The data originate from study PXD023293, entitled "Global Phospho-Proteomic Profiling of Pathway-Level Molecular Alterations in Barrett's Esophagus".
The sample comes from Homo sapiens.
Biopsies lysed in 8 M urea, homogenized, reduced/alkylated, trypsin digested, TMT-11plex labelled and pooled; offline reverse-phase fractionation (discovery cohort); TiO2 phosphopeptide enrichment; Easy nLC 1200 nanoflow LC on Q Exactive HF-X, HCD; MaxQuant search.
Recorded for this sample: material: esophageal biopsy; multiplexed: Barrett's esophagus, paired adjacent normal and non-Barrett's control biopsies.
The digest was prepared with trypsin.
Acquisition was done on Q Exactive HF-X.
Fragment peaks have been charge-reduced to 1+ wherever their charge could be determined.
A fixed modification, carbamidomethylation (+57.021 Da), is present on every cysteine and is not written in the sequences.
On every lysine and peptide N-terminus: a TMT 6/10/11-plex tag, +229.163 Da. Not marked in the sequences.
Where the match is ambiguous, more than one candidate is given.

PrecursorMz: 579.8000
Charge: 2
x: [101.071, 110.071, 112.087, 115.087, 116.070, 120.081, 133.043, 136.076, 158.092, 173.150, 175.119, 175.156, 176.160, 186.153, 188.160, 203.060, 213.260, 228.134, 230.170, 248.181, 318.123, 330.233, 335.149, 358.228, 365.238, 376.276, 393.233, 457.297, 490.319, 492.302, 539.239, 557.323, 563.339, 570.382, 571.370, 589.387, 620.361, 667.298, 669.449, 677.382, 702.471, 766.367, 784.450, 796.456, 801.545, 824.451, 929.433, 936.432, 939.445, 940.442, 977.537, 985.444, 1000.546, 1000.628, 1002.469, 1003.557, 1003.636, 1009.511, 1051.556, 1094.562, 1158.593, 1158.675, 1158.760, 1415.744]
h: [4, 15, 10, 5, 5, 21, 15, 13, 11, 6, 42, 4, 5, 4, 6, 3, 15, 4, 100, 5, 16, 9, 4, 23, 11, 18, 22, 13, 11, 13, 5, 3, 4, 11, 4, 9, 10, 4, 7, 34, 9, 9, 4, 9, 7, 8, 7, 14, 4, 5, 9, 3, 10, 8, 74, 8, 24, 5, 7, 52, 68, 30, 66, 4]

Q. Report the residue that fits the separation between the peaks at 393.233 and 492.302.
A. The distance between the peaks is 99.069, which fits the residue mass of valine (V), 99.068.

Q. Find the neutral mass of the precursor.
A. The neutral mass is 1157.585 Da, from (m/z − 1.00728) × 2.

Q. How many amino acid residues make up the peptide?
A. It has 7 residues.

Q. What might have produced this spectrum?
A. YVQGFCR
ID confidence: 98%
Not ruled out: none close

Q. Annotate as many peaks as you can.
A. immonium Q = 101.071 | immonium R-NH3 = 112.087 | immonium F = 120.081 | immonium C(cam) = 133.043 | immonium Y = 136.076 | y1-NH3 = 158.092 | y1 = 175.119 | cleaved tag = 230.170 | y2-NH3 = 318.123 | y2 = 335.149 | a1 = 365.238 | b1 = 393.233 | b2 = 492.302 | y4 = 539.239 | b3 = 620.361 | y5 = 667.298 | b4 = 677.382 | y6 = 766.367 | a5 = 796.456 | b5 = 824.451 | prec = 1158.593

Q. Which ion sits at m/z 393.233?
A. For m/z 393.233, the assignment is b1: the first residue (Y), charge 1+.

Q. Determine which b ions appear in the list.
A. b1, b2, b3, b4 and b5.